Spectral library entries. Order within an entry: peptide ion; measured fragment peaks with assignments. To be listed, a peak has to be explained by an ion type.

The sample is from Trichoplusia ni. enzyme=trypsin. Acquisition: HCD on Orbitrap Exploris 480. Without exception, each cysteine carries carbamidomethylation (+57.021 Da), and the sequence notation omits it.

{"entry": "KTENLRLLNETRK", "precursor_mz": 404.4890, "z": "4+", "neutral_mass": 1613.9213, "mzs": [129.102,628.875,203.102,400.230,400.480,533.304,693.397,647.346,363.200,684.890,620.367,258.151,571.854,419.743,231.097,130.086,515.297,147.113,202.634,496.616,371.714,213.087,324.178,484.799,428.256,630.321,496.280], "intensities": [1.000,1.000,0.615,0.563,0.465,0.446,0.421,0.384,0.365,0.311,0.281,0.276,0.275,0.263,0.259,0.244,0.215,0.199,0.174,0.168,0.156,0.154,0.137,0.136,0.129,0.120,0.118], "assignment": ["y1-H2O","y10++","internal-TE-CO","prec-NH3++++","prec-NH3++++ isotope","y4","y11++","y5","b6-NH3++","y11-NH3++","y10-NH3++","y4-H2O++","y9++","b7-NH3++","internal-TE","y1-NH3","y4-H2O","y1","y3++","y12+++ isotope","b6++","internal-TE-H2O","y5++","b8++","b7++","y5-NH3","y12+++"]}
Certainty: 0.99

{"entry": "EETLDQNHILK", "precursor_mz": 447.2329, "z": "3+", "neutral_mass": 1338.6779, "mzs": [187.144,867.467,147.113,129.102,434.237,130.086,241.082,495.195,231.097,260.197,368.211,490.780,624.383,752.442,342.130,215.138,373.280,376.725,850.443,510.340,735.416,541.304,259.092,365.194,251.150,229.118,980.549,425.726,201.124,252.110,532.795], "intensities": [1.000,0.531,0.499,0.450,0.450,0.401,0.284,0.226,0.220,0.219,0.219,0.206,0.181,0.144,0.128,0.124,0.104,0.094,0.094,0.094,0.093,0.076,0.074,0.061,0.058,0.053,0.051,0.049,0.048,0.048,0.046], "assignment": ["y3++","y7","y1","y1-H2O","y7++","y1-NH3","b2-H2O","internal-DQNH","a2","y2","y6-NH3++","y8++","y5","y6","b3-H2O","internal-TL","y3","y6++","y7-NH3","y4","y6-NH3","y9++","b2","internal-NHI","internal-HI","internal-LD","y8","y7-NH3++","internal-LD-CO","internal-NH","y9-NH3++"]}
Certainty: 0.99

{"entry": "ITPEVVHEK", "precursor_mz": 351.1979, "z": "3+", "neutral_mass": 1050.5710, "mzs": [187.144,419.226,740.394,199.108,413.214,227.102,611.351,215.139,129.102,147.113,512.282,279.821,326.171,258.145,465.245,130.086,722.382,276.155,267.108,336.203,237.135,361.695,410.222,171.113,425.241,562.299,366.178,181.097,837.450,209.092,395.203,239.114,691.340,229.118,197.128], "intensities": [1.000,0.944,0.824,0.650,0.609,0.562,0.540,0.454,0.354,0.349,0.316,0.274,0.254,0.252,0.248,0.232,0.208,0.207,0.200,0.157,0.136,0.134,0.108,0.107,0.103,0.093,0.093,0.091,0.075,0.065,0.061,0.046,0.043,0.039,0.037], "assignment": ["a2","y7++","y6","internal-TP","y3","internal-PE","y5","b2","y1-H2O","y1","y4","y7+++","internal-PEV","y2-H2O","internal-EVVH","y1-NH3","y6-H2O","y2","internal-HE","internal-VVH","internal-VH","y6-H2O++","y7-H2O++","internal-TP-CO","internal-PEVV","internal-PEVVH","internal-VHE","internal-TP-H2O","y7","internal-PE-H2O","y3-H2O","internal-HE-CO","internal-PEVVHE","internal-EV","b2-H2O"]}
Certainty: 0.99

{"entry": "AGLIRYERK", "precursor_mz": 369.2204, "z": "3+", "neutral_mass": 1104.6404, "mzs": [517.809,489.298,432.756,509.296,129.066,143.118,595.320,424.243,734.394,847.479,376.214,129.102,508.804,480.785,147.113,303.214,130.086,171.113,440.297,286.188], "intensities": [1.000,0.251,0.204,0.161,0.079,0.071,0.045,0.044,0.041,0.040,0.039,0.037,0.031,0.031,0.029,0.029,0.024,0.019,0.011,0.011], "assignment": ["y8++","y7++","y6++","y8-NH3++","b2","internal-GL-CO","y4","y6-NH3++","y5-NH3","y6-NH3","y5++","y1-H2O","y8-H2O++","y7-NH3++","y1","y2","y1-NH3","internal-GL","internal-GLIR","y2-NH3"]}
Certainty: 0.99

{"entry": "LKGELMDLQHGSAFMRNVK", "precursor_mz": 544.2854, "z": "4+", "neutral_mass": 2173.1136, "mzs": [129.102,817.399,573.795,187.071,751.880,159.076,694.365,873.939,1009.523,629.310,505.265,147.113,516.015,300.156,141.066,130.086,382.867,808.893,1146.587,787.401,647.365,952.507,794.438,360.159,743.375,516.266,682.347,120.081,195.088,242.187,225.160,865.467,564.790,808.392,958.459,463.250], "intensities": [1.000,0.273,0.208,0.201,0.196,0.143,0.125,0.114,0.113,0.094,0.089,0.080,0.073,0.070,0.068,0.056,0.051,0.049,0.047,0.045,0.039,0.036,0.035,0.035,0.033,0.032,0.032,0.031,0.030,0.029,0.027,0.027,0.026,0.024,0.024,0.023], "assignment": ["y1-H2O","y14++","y10++","internal-GE","y13++","internal-SA","y12++","y15++","y9","y11-NH3++","y9++","y1","y18++++","internal-GEL","internal-SA-H2O","y1-NH3","y10+++","y14-NH3++","y10","b7","y5","y8","y6","internal-LMD","y13-NH3++","y18++++ isotope","b13-NH3++","imm. F","internal-HG","b2","b2-NH3","y7","y10-H2O++","y14-H2O++","y17-NH3++","y12+++"]}
Certainty: 0.99